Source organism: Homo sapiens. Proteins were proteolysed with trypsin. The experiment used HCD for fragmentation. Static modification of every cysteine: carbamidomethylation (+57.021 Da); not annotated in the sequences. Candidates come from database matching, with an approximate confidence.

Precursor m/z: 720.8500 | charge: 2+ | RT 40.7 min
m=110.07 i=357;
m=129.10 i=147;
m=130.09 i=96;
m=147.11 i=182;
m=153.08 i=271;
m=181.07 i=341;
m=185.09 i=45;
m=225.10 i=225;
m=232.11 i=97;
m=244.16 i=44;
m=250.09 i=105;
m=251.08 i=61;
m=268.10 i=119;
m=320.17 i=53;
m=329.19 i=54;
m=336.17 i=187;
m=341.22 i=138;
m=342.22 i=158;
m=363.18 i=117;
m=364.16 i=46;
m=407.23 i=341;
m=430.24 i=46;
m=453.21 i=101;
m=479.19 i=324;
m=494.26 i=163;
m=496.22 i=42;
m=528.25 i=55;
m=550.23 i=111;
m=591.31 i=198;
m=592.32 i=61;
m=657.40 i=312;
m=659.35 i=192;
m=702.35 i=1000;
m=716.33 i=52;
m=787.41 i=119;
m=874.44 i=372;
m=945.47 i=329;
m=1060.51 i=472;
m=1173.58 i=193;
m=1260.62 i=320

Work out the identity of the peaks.
| m/z | ion |
|---|---|
| 329.19 | y3 +GPR |
| 430.24 | y4 +T |
| 659.35 | y7 +GTA |
| 787.41 | y8 +Q |
| 874.44 | y9 +S |
| 945.47 | y10 +A |
| 1060.51 | y11 +D |
| 1173.58 | y12 +L |
| 1260.62 | y13 +S |
| 181.07 | b1 +[Carbamyl]-H |
| 268.10 | b2 +S |
| 496.22 | b4 +LD |
| 250.09 | b2-H2O |
| 363.18 | b3-H2O |
| 153.08 | a1 |
| 110.07 | immonium H |

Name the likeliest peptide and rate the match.
[Carbamyl]-HSLDASQGTATGPR [secure]

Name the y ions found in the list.
y3, y4, y7, y8, y9, y10, y11, y12 and y13.

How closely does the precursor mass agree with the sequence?
The mass error is +7.0 ppm, as the calculated m/z is 720.8449.

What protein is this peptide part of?
Pyruvate dehydrogenase protein X component, mitochondrial (PDHX, O00330), residues 195 to 208.